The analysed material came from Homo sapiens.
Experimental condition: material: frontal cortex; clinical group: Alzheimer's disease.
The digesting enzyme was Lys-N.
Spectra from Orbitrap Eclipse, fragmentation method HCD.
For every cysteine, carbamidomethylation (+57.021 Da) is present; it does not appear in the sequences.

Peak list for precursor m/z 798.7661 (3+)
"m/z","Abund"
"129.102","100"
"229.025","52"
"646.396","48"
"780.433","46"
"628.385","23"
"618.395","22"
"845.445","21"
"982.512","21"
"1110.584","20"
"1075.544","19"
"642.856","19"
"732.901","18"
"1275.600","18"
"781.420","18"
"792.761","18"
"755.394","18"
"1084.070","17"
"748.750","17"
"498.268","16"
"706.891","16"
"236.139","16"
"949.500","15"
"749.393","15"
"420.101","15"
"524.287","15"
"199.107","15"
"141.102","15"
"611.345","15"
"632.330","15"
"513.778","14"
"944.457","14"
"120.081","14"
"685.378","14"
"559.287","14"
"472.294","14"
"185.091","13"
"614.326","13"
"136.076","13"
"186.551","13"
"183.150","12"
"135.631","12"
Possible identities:
  KVSDKEKIDQLQEELLHTQL: 90%
Matched intensity: 26%
Backbone bonds with an ion: 5 of 19
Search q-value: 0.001
Observed mass: 2393.276 Da
Explained peaks:
y4: 498.268
b9-NH3++: 513.778
y5: 611.345
b11++: 642.856
b12++: 706.891
y13-H2O++: 781.420
parent-H2O+++: 792.761
y14-H2O++: 845.445
y8: 982.512
y18-NH3++: 1075.544
y18++: 1084.070
y9: 1110.584